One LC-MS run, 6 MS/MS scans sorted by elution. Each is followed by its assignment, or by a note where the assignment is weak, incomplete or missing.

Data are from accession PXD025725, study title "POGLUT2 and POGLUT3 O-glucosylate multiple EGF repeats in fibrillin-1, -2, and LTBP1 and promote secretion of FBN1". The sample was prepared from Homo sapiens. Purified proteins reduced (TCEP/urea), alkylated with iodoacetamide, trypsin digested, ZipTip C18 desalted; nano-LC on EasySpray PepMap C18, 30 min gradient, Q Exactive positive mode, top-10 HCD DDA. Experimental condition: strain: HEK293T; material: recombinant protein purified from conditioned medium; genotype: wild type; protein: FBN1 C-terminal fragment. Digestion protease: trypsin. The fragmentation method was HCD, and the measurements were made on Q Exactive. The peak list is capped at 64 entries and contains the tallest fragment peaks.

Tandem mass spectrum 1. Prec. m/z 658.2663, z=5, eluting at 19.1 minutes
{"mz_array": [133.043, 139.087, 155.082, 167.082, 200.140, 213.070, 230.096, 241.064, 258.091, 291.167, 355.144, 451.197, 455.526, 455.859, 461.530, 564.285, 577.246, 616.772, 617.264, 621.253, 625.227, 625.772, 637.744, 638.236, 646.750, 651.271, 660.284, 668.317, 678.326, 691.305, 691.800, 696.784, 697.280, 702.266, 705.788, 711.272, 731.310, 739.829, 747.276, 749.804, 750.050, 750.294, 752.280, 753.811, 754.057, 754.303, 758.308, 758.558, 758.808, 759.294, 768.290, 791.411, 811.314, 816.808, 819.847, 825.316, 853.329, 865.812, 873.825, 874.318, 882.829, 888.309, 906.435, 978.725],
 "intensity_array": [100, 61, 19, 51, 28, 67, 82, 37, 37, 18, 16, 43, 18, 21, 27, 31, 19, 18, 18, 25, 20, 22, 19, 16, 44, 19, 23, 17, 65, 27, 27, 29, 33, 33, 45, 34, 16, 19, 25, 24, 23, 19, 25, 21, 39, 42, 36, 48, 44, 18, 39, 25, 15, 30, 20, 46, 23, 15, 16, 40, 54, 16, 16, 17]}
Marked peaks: 291.167 = y3, 451.197 = y4, 564.285 = y5, 678.326 = y6, 791.411 = y7, 646.750 = y11²⁺, 711.272 = y12²⁺, 768.290 = y13²⁺, 825.316 = y14²⁺, 882.829 = y15²⁺, 258.091 = b2, 355.144 = b3, 660.284 = b6, 625.772 = b11²⁺, 705.788 = b12²⁺, 819.847 = b14²⁺, 637.744 = y11-H2O²⁺, 638.236 = y11-NH3²⁺, 702.266 = y12-H2O²⁺, 759.294 = y13-H2O²⁺, 816.808 = y14-NH3²⁺, 873.825 = y15-H2O²⁺, 874.318 = y15-NH3²⁺, 616.772 = b11-H2O²⁺, 617.264 = b11-NH3²⁺, 696.784 = b12-H2O²⁺, 697.280 = b12-NH3²⁺, 753.811 = b13-NH3²⁺, 133.043 = a1, 230.096 = a2, 155.082 = internal PG, 668.317 = internal PGFTQH
Top candidate: C[Carbamidomethyl]PPGFTQHHTSC[Carbamidomethyl]IDNNEC[Carbamidomethyl]TSDINLC[Carbamidomethyl]GSK and a calcium ion in place of two protons (+37.947 Da), position not fixed by the fragments (strong)

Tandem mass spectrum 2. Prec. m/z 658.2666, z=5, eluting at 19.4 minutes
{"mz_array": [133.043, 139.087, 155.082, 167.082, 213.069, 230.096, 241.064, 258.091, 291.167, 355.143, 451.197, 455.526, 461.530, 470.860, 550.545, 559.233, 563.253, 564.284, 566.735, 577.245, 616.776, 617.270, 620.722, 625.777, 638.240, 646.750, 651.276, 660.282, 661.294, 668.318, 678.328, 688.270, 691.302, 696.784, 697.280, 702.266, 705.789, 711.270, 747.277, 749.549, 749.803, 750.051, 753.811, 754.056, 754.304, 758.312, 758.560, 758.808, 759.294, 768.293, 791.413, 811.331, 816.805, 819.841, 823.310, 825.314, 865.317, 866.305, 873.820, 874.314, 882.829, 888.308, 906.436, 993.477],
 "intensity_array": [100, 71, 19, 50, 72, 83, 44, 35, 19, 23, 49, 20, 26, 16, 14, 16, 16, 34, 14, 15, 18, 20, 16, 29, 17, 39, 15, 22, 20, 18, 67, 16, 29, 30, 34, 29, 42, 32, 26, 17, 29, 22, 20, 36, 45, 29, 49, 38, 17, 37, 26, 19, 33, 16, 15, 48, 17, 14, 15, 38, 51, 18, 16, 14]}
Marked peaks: nothing assigned
Top candidate: no peptide assigned

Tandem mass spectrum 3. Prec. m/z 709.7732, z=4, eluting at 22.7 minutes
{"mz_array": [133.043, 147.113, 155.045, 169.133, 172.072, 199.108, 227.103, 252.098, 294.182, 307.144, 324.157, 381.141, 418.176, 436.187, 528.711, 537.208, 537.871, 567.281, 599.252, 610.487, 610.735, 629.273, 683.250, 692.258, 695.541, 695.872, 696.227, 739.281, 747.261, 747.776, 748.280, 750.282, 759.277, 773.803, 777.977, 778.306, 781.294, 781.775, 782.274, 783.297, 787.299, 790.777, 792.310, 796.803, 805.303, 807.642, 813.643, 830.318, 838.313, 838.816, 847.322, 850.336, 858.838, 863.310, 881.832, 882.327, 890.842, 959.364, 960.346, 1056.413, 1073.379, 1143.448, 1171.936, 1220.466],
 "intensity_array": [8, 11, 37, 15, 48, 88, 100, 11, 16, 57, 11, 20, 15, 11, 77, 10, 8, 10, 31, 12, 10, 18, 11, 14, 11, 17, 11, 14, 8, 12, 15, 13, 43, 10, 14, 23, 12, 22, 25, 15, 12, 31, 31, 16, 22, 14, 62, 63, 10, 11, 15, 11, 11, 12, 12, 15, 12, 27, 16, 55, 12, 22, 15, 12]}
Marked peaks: 147.113 = y1, 307.144 = y2, 436.187 = y3, 599.252 = y4, 759.277 = y5, 830.318 = y6, 959.364 = y7, 1056.413 = y8, 528.711 = y8²⁺, 1143.448 = y9, 863.310 = y14²⁺, 1073.379 = y18²⁺, 172.072 = b2, 418.176 = y3-H2O, 778.306 = y13-NH3²⁺, 155.045 = b2-NH3, 252.098 = b3-NH3, 381.141 = b4-NH3, 199.108 = internal PE-CO, 227.103 = internal PE, 294.182 = internal PPV, 324.157 = internal PEP, 567.281 = internal PPVSGE, 750.282 = internal PEAC[Carbamidomethyl]YE, 133.043 = C(cam) immonium
Top candidate: GNPEPPVSGEM[Oxidation]DDNSLSPEAC[Carbamidomethyl]YEC[Carbamidomethyl]K, carrying a calcium ion in place of two protons (+37.947 Da) at an undetermined site (moderate)

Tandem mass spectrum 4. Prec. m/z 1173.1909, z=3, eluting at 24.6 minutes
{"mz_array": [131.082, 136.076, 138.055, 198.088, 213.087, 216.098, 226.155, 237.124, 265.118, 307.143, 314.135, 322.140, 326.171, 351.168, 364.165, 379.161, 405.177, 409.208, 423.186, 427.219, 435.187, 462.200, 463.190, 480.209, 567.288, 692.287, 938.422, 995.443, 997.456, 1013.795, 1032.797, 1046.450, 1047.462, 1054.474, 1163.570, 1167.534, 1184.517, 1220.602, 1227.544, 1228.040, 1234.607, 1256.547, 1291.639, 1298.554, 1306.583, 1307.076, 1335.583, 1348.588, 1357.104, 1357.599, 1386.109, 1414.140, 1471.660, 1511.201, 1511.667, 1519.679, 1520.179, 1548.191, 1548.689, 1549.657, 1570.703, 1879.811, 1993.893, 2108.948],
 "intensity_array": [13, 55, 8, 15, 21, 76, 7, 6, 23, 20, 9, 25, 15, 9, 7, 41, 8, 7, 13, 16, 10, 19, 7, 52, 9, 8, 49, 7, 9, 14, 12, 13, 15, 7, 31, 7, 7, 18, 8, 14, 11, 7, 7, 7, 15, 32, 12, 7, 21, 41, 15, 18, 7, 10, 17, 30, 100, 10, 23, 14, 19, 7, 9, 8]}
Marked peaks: 307.143 = y2, 938.422 = y7, 1163.570 = y9, 1234.607 = y10, 1879.811 = y15, 1054.474 = y17²⁺, 1227.544 = y20²⁺, 1306.583 = y22²⁺, 1357.104 = y23²⁺, 1519.679 = y26²⁺, 216.098 = b2, 379.161 = b3, 480.209 = b4, 692.287 = b6, 1549.657 = b27²⁺, 1348.588 = y23-NH3²⁺, 198.088 = b2-H2O, 462.200 = b4-H2O, 131.082 = a1, 351.168 = a3, 213.087 = internal PD, 226.155 = internal PK, 237.124 = internal YT-CO, 265.118 = internal YT, 314.135 = internal TPD, 322.140 = internal GYT, 326.171 = internal PDI, 427.219 = internal TPDI, 136.076 = Y immonium, 1228.040 = y20²⁺ 13C, 1307.076 = y22²⁺ 13C, 1357.599 = y23²⁺ 13C, 1520.179 = y26²⁺ 13C
Top candidate: [Carbamidomethyl]-TGYTPDITGTSC[Carbamidomethyl]VDLNEC[Carbamidomethyl]NQAPKPC[Carbamidomethyl]NFIC[Carbamidomethyl]K (moderate)

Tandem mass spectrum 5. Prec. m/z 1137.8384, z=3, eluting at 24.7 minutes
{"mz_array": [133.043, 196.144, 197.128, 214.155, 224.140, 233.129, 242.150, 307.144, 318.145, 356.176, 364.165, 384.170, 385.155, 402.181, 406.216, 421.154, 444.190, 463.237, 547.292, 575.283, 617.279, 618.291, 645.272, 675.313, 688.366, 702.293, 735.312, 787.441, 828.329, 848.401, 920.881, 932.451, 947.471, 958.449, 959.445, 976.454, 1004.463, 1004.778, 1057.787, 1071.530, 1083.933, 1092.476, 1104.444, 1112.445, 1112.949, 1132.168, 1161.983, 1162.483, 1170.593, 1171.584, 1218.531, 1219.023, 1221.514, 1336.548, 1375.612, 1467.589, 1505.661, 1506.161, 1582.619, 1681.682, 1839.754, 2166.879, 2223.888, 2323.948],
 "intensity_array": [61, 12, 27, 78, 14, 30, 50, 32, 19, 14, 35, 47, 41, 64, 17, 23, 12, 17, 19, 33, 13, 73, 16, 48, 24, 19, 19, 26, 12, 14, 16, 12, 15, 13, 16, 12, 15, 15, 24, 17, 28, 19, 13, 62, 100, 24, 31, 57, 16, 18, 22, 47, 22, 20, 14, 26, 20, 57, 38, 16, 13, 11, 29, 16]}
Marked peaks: 307.144 = y2, 406.216 = y3, 618.291 = y5, 932.451 = y7, 1092.476 = y8, 1221.514 = y9, 1336.548 = y10, 1467.589 = y11, 1582.619 = y12, 1681.682 = y13, 1839.754 = y15, 2166.879 = y18, 1083.933 = y18²⁺, 2223.888 = y19, 1112.445 = y19²⁺, 1161.983 = y20²⁺, 1218.531 = y21²⁺, 1375.612 = y25²⁺, 1505.661 = y27²⁺, 242.150 = b2, 402.181 = b3, 976.454 = b9, 224.140 = b2-H2O, 384.170 = b3-H2O, 385.155 = b3-NH3, 645.272 = b5-NH3, 702.293 = b6-NH3, 958.449 = b9-H2O, 1071.530 = b10-H2O, 1170.593 = b11-H2O, 1171.584 = b11-NH3, 214.155 = a2, 1132.168 = p-NH3³⁺, 318.145 = internal PYG, 421.154 = internal C[Carbamidomethyl]PY, 575.283 = internal PYGSGI, 133.043 = C(cam) immonium, 1112.949 = y19²⁺ 13C, 1162.483 = y20²⁺ 13C, 1219.023 = y21²⁺ 13C, 1506.161 = y27²⁺ 13C
Top candidate: QIC[Carbamidomethyl]PYGSGIIVGPDDSAVDMDEC[Carbamidomethyl]K[Carbamidomethyl]EPDVC[Carbamidomethyl]K (weak) / QIC[Carbamidomethyl]PYGSGIIVGPDDSAVDMDEC[Carbamidomethyl]KE[Carbamidomethyl]PDVC[Carbamidomethyl]K (very weak) / QIC[Carbamidomethyl]PYGSGIIVGPDDSAVDMDEC[Carbamidomethyl]KEPD[Carbamidomethyl]VC[Carbamidomethyl]K (very weak)

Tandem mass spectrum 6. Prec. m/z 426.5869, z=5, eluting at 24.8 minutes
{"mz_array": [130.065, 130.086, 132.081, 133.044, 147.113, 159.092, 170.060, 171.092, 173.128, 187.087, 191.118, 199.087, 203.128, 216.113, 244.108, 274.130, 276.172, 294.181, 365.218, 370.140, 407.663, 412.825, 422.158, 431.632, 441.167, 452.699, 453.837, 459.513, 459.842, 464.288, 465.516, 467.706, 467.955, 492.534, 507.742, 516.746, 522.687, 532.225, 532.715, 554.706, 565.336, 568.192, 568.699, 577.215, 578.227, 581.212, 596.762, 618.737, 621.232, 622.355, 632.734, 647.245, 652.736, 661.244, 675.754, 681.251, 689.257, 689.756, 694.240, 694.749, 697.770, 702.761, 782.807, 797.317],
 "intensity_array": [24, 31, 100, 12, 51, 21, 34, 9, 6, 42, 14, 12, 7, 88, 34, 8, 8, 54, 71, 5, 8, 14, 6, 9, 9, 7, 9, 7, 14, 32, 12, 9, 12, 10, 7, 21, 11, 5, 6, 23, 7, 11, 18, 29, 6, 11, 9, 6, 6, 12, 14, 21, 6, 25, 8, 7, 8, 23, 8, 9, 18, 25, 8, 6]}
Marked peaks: 147.113 = y1, 294.181 = y2, 365.218 = y3, 464.288 = y4, 565.336 = y5, 622.355 = y6, 244.108 = b2, 431.632 = b7²⁺, 568.192 = b9²⁺, 130.086 = y1-NH3, 276.172 = y2-H2O, 681.251 = b11-H2O²⁺, 216.113 = a2, 133.044 = C(cam) immonium, 159.092 = W immonium
Top candidate: GWGPHC[Carbamidomethyl]EIC[Carbamidomethyl]PFQGTVAFK, carrying a calcium ion in place of two protons (+37.947 Da) at an undetermined site (strong)